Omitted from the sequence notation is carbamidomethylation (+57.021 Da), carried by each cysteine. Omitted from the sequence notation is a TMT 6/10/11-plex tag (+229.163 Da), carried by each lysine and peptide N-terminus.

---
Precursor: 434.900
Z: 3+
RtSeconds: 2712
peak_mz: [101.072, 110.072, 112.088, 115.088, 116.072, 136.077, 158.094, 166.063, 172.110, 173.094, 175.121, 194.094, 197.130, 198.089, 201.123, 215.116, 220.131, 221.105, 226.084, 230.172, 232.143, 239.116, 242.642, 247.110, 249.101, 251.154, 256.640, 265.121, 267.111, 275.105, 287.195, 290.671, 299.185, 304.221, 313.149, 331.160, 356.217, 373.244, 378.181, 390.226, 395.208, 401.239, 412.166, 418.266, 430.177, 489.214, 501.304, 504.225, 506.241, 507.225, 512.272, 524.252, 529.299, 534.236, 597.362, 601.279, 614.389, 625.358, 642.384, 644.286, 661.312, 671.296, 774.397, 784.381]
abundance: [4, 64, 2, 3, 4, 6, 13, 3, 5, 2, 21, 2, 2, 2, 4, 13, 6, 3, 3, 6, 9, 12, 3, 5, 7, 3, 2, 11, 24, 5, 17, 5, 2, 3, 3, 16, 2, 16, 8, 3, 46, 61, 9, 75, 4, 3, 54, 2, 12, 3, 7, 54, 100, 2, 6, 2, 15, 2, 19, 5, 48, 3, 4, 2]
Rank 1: GNQIHEYGR
Confidence: 0.99
Mods: only the fixed ones
Formula: C53[13C]4H88N17[15N]O17
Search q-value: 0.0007
Protein: Metal dependent phosphohydrolase (Dhaf_3336, B8G2K4)
Location: 233-241
Organism: Desulfitobacterium hafniense
Order taken from the database: none
Annotation:
529.299 b3
110.072 Imm-H
401.239 b2
524.252 y4
501.304 a3
661.312 y5
395.208 y3
267.111 int HE
175.121 y1
642.384 b4
287.195 b1
331.160 y5(2+)
373.244 a2
614.389 a4
215.116 y2-17
158.094 y1-17
239.116 int HE-28
506.241 y4-18
412.166 int HEY-18
232.143 y2
378.181 y3-17
512.272 b3-17
249.101 int HE-18
230.172 cleaved tag
136.077 Imm-Y
644.286 y5-17
774.397 y6
101.072 Imm-Q
430.177 int HEY
251.154 int IH
507.225 y4-17
390.226 b5(2+)
112.088 Imm-R-17
625.358 b4-17

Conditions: Source organism: Desulfitobacterium hafniense DCB-2. Sample conditions: strain: DCB-2; material: cells; extract: OFF-Gel peptide fraction; fraction: 10. The protease here was trypsin. These are HCD spectra acquired on Orbitrap Fusion Lumos.